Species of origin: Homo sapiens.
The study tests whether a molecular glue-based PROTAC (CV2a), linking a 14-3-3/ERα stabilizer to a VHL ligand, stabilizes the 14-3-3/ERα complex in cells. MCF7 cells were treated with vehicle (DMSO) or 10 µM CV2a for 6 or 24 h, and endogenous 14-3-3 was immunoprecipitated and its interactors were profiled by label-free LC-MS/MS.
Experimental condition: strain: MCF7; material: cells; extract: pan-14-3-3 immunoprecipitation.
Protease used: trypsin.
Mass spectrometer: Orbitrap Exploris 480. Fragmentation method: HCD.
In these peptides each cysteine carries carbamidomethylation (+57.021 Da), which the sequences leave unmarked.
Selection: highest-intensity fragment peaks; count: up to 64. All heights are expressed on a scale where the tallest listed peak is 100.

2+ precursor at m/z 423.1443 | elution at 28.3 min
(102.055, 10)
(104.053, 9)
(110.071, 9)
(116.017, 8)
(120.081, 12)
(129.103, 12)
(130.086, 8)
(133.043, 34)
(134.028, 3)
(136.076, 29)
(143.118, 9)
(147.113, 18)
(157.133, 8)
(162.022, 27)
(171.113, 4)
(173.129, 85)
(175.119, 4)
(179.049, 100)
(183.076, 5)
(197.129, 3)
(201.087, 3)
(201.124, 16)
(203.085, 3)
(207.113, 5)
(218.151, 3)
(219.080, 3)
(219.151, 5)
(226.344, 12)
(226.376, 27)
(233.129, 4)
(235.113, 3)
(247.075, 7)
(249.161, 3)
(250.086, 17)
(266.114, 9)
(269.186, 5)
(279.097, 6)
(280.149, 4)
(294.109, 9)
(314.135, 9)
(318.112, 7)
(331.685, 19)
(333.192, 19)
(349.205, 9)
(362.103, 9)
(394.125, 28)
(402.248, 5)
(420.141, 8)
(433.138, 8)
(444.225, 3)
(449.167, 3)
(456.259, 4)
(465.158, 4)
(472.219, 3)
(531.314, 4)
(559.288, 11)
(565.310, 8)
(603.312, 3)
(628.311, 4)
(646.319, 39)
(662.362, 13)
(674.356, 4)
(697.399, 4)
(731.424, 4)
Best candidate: YDDMAAC - probable, 85%
PTMs: only the fixed ones; Error: +1.1 ppm; Bonds covered: 4 of 6; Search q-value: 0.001; From protein: 14-3-3 protein zeta/delta (YWHAZ, P63104); Location: 19-25; Species: Homo sapiens; Peptide ends: one end was not made by the enzyme; Order not shown by the fragments: Y1-D2, M4-A5
Matched peaks:
immonium M 104.05
immonium C(cam) 133.04
immonium Y 136.08
y1 179.05
y2 250.09
b2 279.10
int DMA 318.11
int DDM 362.10
b3 394.13
int DDMA 433.14